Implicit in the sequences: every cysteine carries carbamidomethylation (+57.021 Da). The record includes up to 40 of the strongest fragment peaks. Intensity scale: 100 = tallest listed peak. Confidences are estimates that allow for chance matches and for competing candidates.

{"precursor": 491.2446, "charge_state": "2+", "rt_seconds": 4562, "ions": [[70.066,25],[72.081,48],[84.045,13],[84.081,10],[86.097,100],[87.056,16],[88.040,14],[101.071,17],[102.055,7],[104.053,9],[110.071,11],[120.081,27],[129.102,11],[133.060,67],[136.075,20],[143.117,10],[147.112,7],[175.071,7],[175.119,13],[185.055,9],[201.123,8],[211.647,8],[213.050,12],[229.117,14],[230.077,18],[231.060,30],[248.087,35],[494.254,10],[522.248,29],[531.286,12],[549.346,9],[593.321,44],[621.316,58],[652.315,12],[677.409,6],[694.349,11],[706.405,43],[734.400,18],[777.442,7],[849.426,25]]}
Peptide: RFSMVIDN [probable]
Chemical formula: C42H68N12O13S
Calculated monoisotopic mass: 980.4750 Da
Precursor error: -0.3 ppm
Explained intensity: 72%
Protein's organism: Mus musculus
Precursor neutral mass: 980.475 Da
Annotated peaks: {"72.081": "imm. V", "86.097": "imm. L/I", "87.056": "imm. N", "88.040": "imm. D", "104.053": "imm. M", "120.081": "imm. F", "133.060": "y1", "201.123": "int(ID-CO)", "229.117": "int(ID)", "230.077": "y2-H2O", "231.060": "y2-NH3", "248.087": "y2", "494.254": "a4", "522.248": "b4", "593.321": "a5", "621.316": "b5", "706.405": "a6", "734.400": "b6", "849.426": "b7"}

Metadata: The sample was sourced from Mus musculus. The sample: genotype: wild type. Digested with trypsin. Instrument and fragmentation method: Q Exactive Plus, HCD.